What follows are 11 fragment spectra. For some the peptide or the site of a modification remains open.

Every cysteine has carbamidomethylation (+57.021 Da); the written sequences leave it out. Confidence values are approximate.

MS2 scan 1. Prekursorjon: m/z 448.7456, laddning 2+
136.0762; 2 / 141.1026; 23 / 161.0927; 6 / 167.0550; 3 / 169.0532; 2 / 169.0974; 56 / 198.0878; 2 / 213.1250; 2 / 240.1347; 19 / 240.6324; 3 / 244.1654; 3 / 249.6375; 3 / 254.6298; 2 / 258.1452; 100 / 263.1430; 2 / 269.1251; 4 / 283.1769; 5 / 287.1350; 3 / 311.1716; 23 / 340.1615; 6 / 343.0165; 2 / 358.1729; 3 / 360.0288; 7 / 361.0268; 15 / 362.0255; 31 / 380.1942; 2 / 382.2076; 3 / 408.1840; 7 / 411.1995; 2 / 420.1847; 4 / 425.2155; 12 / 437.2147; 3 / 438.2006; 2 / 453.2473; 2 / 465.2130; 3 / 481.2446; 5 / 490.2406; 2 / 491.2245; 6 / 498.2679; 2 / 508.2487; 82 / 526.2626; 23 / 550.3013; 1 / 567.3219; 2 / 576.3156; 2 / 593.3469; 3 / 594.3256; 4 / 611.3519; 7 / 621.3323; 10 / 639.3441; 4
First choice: PAAANTIPAA (prob. 99%)
Peaks accounted for: 141.1026 a2 | 161.0927 y2 | 169.0974 b2 | 240.1347 b3 | 258.1452 y3 | 269.1251 internal ANT-H2O | 283.1769 a4 | 287.1350 internal ANT | 311.1716 b4 | 358.1729 internal AANT | 408.1840 b5-NH3 | 425.2155 b5 | 498.2679 a6 | 508.2487 b6-H2O | 526.2626 b6 | 611.3519 a7 | 621.3323 b7-H2O | 639.3441 b7

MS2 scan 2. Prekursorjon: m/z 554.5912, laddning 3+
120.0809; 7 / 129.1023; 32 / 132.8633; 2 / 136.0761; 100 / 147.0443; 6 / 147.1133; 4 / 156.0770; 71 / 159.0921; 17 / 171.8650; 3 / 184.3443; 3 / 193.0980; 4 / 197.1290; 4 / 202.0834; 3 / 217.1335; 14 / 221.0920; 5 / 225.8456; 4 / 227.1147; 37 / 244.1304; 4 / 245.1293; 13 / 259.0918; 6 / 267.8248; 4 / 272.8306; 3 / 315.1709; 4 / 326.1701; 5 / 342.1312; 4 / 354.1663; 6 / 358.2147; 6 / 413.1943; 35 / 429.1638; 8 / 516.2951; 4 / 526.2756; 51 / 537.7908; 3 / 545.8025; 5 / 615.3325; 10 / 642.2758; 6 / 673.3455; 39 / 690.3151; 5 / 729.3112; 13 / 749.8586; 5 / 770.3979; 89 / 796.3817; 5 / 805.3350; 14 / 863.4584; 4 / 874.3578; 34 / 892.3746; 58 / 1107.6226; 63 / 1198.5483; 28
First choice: YGDKPEDSPFLWAH (prob. 99%)
Peaks accounted for: 120.0809 imm. F | 136.0761 imm. Y | 156.0770 y1 | 159.0921 imm. W | 193.0980 a2 | 217.1335 internal PF-CO | 221.0920 b2 | 227.1147 y2 | 244.1304 internal DK | 245.1293 internal PF | 342.1312 internal PED | 358.2147 internal PFL | 413.1943 y3 | 429.1638 internal PEDS | 526.2756 y4 | 615.3325 internal PFLWA | 673.3455 y5 | 690.3151 b6 | 749.8586 y13++ | 770.3979 y6 | 805.3350 b7 | 874.3578 b8-H2O | 892.3746 b8 | 1198.5483 y10

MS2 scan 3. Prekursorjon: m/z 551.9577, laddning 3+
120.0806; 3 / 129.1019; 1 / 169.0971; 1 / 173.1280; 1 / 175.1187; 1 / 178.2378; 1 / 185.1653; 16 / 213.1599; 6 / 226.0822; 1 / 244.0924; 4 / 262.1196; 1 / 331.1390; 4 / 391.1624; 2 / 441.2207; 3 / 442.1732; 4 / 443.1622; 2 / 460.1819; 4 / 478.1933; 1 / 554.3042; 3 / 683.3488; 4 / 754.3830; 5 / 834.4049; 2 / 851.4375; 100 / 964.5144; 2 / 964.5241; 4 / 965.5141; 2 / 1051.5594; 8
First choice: LVENFSIPAELHER (prob. 99%)
Peaks accounted for: 120.0806 imm. F | 169.0971 internal PA | 175.1187 y1 | 185.1653 a2 | 213.1599 b2 | 226.0822 internal EN-H2O | 244.0924 internal EN | 262.1196 internal NF | 391.1624 internal ENF | 441.2207 y3 | 478.1933 internal ENFS | 554.3042 y4 | 683.3488 y5 | 754.3830 y6 | 834.4049 y7-NH3 | 851.4375 y7 | 964.5241 y8 | 1051.5594 y9

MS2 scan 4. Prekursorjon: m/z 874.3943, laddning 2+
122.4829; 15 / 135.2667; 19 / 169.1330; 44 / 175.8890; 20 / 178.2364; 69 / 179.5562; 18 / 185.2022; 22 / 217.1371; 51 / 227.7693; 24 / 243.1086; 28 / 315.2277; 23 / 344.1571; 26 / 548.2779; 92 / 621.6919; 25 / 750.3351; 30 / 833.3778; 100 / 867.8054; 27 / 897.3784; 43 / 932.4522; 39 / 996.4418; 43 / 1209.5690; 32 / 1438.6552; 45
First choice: IMTQNYVM(+15.99)SDGSTQR picked at isotope +1 (prob. 90%)
Peaks accounted for: 217.1371 a2 | 243.1086 internal QN | 344.1571 internal TQN | 548.2779 y5 | 750.3351 y7 | 833.3778 b7-NH3 | 897.3784 y8 | 996.4418 y9 | 1438.6552 y13-CH4SO

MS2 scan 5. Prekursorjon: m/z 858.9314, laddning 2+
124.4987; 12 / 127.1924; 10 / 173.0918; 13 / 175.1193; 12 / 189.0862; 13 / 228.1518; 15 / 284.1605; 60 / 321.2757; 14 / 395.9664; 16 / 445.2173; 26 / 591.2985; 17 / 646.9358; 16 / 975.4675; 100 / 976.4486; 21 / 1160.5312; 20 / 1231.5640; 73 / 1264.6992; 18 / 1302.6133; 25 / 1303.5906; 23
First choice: TSILAAANPAESQW(+15.99)NK (prob. 35%)
Peaks accounted for: 189.0862 b2 | 284.1605 b3-H2O | 445.2173 y3-H2O | 591.2985 y4 | 975.4675 y8 | 1160.5312 y10 | 1231.5640 y11 | 1302.6133 y12

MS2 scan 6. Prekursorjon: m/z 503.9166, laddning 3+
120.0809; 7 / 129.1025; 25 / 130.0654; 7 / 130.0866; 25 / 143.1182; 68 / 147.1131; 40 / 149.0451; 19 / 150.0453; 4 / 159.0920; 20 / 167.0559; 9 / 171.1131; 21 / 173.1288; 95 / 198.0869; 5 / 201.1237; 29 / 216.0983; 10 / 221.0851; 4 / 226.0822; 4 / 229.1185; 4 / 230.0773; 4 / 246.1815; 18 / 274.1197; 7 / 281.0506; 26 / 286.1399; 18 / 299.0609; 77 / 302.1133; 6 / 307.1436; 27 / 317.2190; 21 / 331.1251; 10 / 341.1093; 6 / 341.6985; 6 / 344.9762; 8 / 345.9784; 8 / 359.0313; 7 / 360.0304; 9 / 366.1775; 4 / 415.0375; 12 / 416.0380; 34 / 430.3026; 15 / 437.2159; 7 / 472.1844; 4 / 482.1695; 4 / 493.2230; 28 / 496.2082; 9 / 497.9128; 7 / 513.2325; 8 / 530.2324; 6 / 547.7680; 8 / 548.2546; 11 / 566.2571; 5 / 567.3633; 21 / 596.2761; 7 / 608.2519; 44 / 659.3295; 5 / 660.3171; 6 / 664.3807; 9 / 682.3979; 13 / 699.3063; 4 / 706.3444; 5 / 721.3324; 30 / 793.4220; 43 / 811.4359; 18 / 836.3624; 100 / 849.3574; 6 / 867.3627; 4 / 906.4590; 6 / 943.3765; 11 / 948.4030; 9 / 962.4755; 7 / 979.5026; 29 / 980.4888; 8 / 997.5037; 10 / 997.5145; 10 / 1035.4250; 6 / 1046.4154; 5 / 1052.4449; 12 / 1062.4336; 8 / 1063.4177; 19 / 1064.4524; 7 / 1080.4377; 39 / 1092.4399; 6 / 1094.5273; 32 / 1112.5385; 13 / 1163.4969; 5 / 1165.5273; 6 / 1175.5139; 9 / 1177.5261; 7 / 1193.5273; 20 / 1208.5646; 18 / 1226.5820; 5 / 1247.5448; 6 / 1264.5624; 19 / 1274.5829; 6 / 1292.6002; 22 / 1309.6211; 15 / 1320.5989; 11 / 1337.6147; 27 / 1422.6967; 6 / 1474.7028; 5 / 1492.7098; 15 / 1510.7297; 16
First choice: no confident match

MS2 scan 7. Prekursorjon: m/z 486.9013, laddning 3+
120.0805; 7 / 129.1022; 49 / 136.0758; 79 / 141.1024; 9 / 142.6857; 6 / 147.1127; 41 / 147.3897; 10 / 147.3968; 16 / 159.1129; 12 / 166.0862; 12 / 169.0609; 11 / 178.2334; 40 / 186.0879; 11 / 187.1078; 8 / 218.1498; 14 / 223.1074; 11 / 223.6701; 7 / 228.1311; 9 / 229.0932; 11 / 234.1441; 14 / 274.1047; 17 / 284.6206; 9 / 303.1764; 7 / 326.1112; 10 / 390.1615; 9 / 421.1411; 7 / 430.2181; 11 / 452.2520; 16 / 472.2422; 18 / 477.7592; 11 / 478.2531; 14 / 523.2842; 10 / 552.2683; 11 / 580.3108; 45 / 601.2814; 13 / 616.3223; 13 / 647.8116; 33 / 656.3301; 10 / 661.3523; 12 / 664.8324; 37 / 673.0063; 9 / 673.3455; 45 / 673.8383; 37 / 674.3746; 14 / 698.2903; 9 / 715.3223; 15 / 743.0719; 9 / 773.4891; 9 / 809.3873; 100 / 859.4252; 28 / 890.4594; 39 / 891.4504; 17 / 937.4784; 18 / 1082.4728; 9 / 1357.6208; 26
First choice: KEDVENYGAAYAK picked at isotope +1 (prob. 99%)
Peaks accounted for: 129.1022 y1-H2O | 136.0758 imm. Y | 147.1127 y1 | 218.1498 y2 | 452.2520 y4 | 472.2422 b4 | 523.2842 y5 | 580.3108 y6 | 601.2814 b5 | 698.2903 b6-NH3 | 715.3223 b6

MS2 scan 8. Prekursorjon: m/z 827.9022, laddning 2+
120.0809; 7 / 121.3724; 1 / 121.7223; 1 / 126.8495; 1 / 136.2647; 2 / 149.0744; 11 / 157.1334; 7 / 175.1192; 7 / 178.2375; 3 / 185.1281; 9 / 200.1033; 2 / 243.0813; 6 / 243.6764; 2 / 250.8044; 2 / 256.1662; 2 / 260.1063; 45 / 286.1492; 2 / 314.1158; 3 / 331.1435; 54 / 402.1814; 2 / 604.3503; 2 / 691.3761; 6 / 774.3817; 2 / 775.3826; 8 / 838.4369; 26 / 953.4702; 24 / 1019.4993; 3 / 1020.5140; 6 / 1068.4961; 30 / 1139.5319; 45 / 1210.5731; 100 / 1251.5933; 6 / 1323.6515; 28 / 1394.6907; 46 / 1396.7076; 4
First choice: MQAIAADDFSTSLQR picked at isotope +1 (prob. 99%)
Peaks accounted for: 120.0809 imm. F | 157.1334 internal AI-CO | 175.1192 y1 | 185.1281 internal AI | 200.1033 internal QA | 243.0813 b2-NH3 | 256.1662 internal AIA | 260.1063 b2 | 286.1492 y2-NH3 | 314.1158 b3-NH3 | 331.1435 b3 | 691.3761 y6 | 838.4369 y7 | 953.4702 y8 | 1068.4961 y9 | 1139.5319 y10 | 1210.5731 y11 | 1323.6515 y12 | 1394.6907 y13

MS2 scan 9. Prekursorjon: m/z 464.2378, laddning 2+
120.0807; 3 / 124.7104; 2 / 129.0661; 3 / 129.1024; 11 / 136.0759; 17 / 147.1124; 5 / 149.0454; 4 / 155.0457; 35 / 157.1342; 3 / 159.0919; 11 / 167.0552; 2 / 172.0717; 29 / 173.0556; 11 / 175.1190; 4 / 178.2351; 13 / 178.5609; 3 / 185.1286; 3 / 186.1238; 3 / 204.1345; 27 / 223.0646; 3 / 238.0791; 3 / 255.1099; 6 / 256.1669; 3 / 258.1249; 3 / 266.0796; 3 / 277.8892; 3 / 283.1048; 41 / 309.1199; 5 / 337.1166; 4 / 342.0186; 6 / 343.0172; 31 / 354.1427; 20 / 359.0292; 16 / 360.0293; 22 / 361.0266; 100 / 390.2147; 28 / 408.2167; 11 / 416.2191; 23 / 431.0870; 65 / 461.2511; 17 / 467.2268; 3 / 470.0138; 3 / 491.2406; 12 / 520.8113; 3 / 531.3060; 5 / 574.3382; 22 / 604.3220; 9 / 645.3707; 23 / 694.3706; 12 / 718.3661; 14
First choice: GNQ(-17.03)ALAWGK (prob. 45%); else GN(-17.03)QALAWGK (prob. 30%)
Peaks accounted for under the best match: 129.1024 y1-H2O | 147.1124 y1 | 155.0457 b2-NH3 | 159.0919 imm. W | 172.0717 b2 | 186.1238 y2-H2O | 204.1345 y2 | 255.1099 a3 | 256.1669 internal ALA | 266.0796 b3-NH3 | 283.1048 b3 | 337.1166 b4-NH3 | 354.1427 b4 | 390.2147 y3 | 461.2511 y4 | 467.2268 b5 | 574.3382 y5 | 645.3707 y6

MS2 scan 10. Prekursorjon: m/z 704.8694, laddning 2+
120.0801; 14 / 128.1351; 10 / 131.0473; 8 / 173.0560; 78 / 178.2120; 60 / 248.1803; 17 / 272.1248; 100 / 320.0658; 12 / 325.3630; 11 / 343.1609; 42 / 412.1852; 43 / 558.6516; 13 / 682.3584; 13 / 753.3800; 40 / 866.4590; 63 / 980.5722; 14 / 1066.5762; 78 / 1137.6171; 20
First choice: (+43.01)-EVASLIENLYSK (prob. 40%)
Peaks accounted for: 173.0560 b1 | 272.1248 b2 | 343.1609 b3 | 412.1852 b4-H2O | 753.3800 y6 | 866.4590 y7 | 1066.5762 y9 | 1137.6171 y10

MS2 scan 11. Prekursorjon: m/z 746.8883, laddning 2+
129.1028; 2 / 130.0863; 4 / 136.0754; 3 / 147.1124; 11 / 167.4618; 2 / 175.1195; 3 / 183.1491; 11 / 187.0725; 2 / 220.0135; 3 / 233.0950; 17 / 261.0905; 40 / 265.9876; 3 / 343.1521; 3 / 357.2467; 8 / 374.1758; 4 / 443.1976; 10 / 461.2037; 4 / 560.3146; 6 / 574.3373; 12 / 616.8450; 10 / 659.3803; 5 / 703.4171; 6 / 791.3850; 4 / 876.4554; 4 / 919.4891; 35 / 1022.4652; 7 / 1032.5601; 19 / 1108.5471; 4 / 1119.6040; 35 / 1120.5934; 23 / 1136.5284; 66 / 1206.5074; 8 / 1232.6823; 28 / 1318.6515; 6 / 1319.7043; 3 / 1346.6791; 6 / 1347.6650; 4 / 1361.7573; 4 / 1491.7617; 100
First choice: MEISLSEPLNPIK, carrying a sodium ion in place of a proton (+21.982 Da) at an undetermined site (prob. 90%)
Peaks accounted for: 129.1028 y1-H2O | 130.0863 y1-NH3 | 147.1124 y1 | 233.0950 a2 | 261.0905 b2 | 357.2467 y3 | 374.1758 b3 | 443.1976 b4-H2O | 461.2037 b4 | 560.3146 y10++ | 616.8450 y11++ | 919.4891 y8 | 1022.4652 b9 | 1032.5601 y9 | 1119.6040 y10 | 1136.5284 b10 | 1232.6823 y11 | 1346.6791 b12

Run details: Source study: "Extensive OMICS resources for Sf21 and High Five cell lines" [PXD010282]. Species in the dataset: Spodoptera frugiperda and Trichoplusia ni. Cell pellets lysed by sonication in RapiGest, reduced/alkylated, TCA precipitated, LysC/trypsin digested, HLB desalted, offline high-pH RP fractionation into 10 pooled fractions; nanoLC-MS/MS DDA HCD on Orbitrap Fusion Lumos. Proteins were subjected to digestion with trypsin. Where isotope peaks gave a fragment's charge, it was converted to its singly charged m/z.